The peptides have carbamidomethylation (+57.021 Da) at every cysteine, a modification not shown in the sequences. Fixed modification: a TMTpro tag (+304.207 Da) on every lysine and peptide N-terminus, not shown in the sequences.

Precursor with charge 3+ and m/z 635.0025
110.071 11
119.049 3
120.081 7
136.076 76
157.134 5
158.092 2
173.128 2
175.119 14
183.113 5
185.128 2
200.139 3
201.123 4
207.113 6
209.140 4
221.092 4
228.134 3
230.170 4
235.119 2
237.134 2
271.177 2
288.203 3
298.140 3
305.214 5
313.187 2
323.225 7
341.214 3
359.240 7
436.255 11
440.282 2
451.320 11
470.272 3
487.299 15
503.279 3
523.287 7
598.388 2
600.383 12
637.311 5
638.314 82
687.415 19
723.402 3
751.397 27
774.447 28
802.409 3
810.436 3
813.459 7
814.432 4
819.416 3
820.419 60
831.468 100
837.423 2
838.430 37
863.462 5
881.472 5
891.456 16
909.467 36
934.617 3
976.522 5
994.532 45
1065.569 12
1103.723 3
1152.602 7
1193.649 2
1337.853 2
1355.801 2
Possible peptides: {"MSDLSAYGSSIQALR": "99%"}
PTMs: only the fixed ones
Molecular formula: C75[13C]7H136N20[15N]2O27S
Calculated monoisotopic mass: 1901.9842 Da
Bonds covered: 14 of 14
Termini: one end was not made by the enzyme
Ions assigned: 136.08 = immonium Y; 157.13 = internal-AL-28; 158.09 = y1-17; 173.13 = internal-LS-28; 175.12 = y1; 183.11 = internal-LS-18; 185.13 = internal-AL; 201.12 = internal-LS; 221.09 = internal-YG; 271.18 = y2-17; 288.20 = y2; 305.21 = tag ion; 313.19 = internal-IQA; 359.24 = y3; 436.26 = b1; 470.27 = y4-17; 487.30 = y4; 523.29 = b2; 600.38 = y5; 638.31 = b3; 687.42 = y6; 723.40 = a4; 751.40 = b4; 774.45 = y7; 810.44 = a5; 813.46 = y8-18; 820.42 = b5-18; 831.47 = y8; 838.43 = b5; 881.47 = a6; 891.46 = b6-18; 909.47 = b6; 976.52 = y9-18; 994.53 = y9; 1065.57 = y10; 1152.60 = y11

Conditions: Species of origin: Rattus norvegicus. The sample: material: hippocampus; time: young adult (8 weeks old at start); tmt mix: ethanol gavage and water gavage rats; fraction: 6. Digested with trypsin. Acquired on Q Exactive HF.